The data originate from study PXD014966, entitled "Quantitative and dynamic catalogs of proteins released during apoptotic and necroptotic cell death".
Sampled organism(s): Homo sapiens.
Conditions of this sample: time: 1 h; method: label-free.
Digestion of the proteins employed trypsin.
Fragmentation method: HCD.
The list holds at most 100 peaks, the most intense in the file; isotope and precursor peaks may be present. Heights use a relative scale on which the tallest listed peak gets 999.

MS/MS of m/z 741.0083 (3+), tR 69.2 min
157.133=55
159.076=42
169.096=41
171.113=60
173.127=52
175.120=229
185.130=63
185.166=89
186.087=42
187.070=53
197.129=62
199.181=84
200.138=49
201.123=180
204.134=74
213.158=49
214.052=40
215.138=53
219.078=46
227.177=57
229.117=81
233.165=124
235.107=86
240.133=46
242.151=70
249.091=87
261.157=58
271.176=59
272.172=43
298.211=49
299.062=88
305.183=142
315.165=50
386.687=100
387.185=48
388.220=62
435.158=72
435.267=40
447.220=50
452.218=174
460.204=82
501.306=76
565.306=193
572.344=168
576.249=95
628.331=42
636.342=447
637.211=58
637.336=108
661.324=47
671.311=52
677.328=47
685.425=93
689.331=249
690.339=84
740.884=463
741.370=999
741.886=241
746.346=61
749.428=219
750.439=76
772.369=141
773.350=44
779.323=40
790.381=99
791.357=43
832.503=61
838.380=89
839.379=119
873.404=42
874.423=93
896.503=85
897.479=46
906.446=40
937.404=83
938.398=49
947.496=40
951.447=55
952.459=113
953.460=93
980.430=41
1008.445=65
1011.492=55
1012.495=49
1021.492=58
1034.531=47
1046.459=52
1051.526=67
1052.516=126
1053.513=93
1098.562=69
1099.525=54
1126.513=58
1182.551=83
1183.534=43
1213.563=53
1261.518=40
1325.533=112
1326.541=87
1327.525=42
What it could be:
1) KADC(cam)TITM(ox)ADSDFLALM(ox)TGK (99%)
Elemental formula: C92H153N23O34S3 | Mass error: -3.7 ppm | Intensity explained: 35% | Cleavages seen: 15 of 19 | Protein: Sterol carrier protein 2 (SCP2, P22307) | Residues the ladder does not order: K1-A2, C4-T5, S11-D12, G19-K20
Peak identities: b2 = 200.138, y2 = 204.134, int LAL = 298.211, y3 = 305.183, b3 = 315.165, b7-18^2 = 386.687, y4-64 = 388.220, int TM(ox)AD = 435.158, y4 = 452.218, b8-18^2 = 460.204, y5-64 = 501.306, y5 = 565.306, y6-64 = 572.344, b5 = 576.249, y6 = 636.342, b6-18 = 671.311, y7-64 = 685.425, b6 = 689.331, b6 M+1 = 690.339, y7 = 749.428, b7-18 = 772.369, b7-17 = 773.350, b7 = 790.381, y8 = 896.503, b8 = 937.404, b9 = 1008.445, y10 = 1098.562, y11 = 1213.563, b12 = 1325.533, b12 M+1 = 1326.541